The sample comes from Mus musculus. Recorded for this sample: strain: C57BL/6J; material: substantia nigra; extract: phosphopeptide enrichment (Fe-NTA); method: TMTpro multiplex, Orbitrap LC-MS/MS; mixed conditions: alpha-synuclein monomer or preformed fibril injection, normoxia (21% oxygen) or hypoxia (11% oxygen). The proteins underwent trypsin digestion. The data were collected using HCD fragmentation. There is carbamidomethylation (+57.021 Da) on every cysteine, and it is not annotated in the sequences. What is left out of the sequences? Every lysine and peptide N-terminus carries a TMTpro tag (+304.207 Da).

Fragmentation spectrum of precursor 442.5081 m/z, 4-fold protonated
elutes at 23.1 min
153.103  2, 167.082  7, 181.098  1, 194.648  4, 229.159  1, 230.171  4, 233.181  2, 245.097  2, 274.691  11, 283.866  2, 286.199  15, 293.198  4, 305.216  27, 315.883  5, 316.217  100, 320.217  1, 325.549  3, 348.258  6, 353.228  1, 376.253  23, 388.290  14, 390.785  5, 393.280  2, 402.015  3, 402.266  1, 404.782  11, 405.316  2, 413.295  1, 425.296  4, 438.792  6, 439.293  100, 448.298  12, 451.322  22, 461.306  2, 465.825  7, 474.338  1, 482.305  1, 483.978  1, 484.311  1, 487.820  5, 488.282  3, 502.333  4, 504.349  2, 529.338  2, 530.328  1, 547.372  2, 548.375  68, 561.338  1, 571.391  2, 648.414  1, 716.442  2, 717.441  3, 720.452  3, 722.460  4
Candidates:
1. AKS[Phospho]PM[Oxidation]PK, 99%
Calculated monoisotopic mass: 1765.9983 Da; Cleavages seen: 5 of 6; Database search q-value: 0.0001; From protein: Neurofilament medium polypeptide (Nefm, P08553); Residues: 603-609; Taxon: Mus musculus
Assignments:
153.103  2 (?), 167.082  7 (?), 181.098  1 (?), 194.648  4 (?), 229.159  1 (?), 230.171  4 (?), 233.181  2 (?), 245.097  2 (int PM[Oxidation]), 274.691  11 (y_2++), 283.866  2 (?), 286.199  15 (?), 293.198  4 (?), 305.216  27 (whole tag), 315.883  5 (?), 316.217  100 (?), 320.217  1 (?), 325.549  3 (?), 348.258  6 (a_1), 353.228  1 (?), 376.253  23 (b_1), 388.290  14 (?), 390.785  5 (?), 393.280  2 (?), 402.015  3 (?), 402.266  1 (?), 404.782  11 (b_2++), 405.316  2 (?), 413.295  1 (?), 425.296  4 (?), 438.792  6 (?), 439.293  100 (b_3-H3PO4++), 448.298  12 (?), 451.322  22 (y_1), 461.306  2 (?), 465.825  7 (?), 474.338  1 (?), 482.305  1 (?), 483.978  1 (?), 484.311  1 (?), 487.820  5 (b_4-H3PO4++), 488.282  3 (b_3++), 502.333  4 (?), 504.349  2 (?), 529.338  2 (?), 530.328  1 (?), 547.372  2 (?), 548.375  68 (y_2), 561.338  1 (b_5-H3PO4++), 571.391  2 (?), 648.414  1 (?), 716.442  2 (?), 717.441  3 (?), 720.452  3 (?), 722.460  4 (?)